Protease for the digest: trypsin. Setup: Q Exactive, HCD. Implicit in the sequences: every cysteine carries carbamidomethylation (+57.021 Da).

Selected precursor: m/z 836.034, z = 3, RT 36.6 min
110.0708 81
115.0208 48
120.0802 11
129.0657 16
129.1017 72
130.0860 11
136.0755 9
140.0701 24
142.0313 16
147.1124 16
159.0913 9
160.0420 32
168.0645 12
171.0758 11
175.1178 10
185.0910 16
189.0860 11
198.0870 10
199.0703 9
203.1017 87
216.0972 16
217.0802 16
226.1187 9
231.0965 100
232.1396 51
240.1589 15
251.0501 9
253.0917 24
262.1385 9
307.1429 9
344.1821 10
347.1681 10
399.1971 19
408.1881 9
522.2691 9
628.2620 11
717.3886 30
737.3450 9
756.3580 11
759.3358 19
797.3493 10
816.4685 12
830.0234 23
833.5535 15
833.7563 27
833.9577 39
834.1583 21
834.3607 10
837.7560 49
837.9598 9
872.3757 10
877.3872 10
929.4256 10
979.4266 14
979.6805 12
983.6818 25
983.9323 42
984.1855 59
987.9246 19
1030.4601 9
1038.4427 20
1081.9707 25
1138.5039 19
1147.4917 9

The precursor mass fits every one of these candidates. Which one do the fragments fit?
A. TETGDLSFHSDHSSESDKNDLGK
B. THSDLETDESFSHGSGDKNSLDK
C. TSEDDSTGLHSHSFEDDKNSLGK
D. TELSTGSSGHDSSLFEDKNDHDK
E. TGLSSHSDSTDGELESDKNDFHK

It is D, TELSTGSSGHDSSLFEDKNDHDK. Series b and y, matched ions: 3 for A, 2 for B, 2 for C, 13 for D and 3 for E.

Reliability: 99%
Labelled peaks: 147.11 is y1; 262.14 is y2; 399.20 is y3; 628.26 is y5; 756.36 is y6; 1147.49 is y9; 872.38 is y15++; 987.92 is y18++; 1038.44 is y19++; 1081.97 is y20++; 1138.50 is y21++; 759.34 is y21+++; 231.10 is b2; 344.18 is b3; 129.10 is y1-H2O; 130.09 is y1-NH3; 203.10 is a2; 830.02 is parent-H2O+++; 110.07 is Imm-H; 120.08 is Imm-F